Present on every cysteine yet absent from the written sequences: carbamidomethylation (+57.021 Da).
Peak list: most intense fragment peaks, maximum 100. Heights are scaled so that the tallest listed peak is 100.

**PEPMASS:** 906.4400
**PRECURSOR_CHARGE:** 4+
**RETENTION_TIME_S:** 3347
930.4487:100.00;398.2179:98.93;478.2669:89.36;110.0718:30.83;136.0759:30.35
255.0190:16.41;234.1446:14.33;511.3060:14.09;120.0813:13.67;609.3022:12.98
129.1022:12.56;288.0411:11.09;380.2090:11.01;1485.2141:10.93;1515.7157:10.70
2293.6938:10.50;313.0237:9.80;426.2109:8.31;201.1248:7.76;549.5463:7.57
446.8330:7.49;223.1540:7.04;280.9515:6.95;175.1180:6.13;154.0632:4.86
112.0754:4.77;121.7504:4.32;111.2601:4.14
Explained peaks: 110.0718 -> imm(H), 120.0813 -> imm(F), 129.1022 -> y1-H2O, 136.0759 -> imm(Y), 234.1446 -> y2, 380.2090 -> b3-H2O, 398.2179 -> b3, 478.2669 -> y4, 511.3060 -> b4, 609.3022 -> y5, 930.4487 -> y8
Candidates, best first:
  IFHLPPQEDTYVEVDLEHEWTIPSHMPFSK with an M+1 precursor: 0.60
Neutral mass: 3621.731 Da (M+1 peak)

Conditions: Derived from Homo sapiens. Protease: trypsin. Ions fragmented via HCD.